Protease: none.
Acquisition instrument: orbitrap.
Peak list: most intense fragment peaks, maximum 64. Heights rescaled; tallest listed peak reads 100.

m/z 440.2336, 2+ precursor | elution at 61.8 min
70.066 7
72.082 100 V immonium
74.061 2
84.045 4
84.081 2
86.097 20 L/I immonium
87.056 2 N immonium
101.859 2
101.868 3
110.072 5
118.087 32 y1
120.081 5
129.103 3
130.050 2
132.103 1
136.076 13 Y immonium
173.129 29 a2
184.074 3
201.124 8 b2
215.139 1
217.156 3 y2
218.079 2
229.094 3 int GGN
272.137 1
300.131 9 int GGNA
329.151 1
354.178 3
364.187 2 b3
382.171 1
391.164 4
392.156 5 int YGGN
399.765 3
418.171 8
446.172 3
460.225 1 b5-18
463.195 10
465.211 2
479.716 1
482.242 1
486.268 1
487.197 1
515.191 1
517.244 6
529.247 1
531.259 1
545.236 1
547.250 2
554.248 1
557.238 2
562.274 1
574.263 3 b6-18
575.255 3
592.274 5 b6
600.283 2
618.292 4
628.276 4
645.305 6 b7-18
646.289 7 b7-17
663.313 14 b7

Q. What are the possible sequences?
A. SLYGGNAVV
Certainty: 99%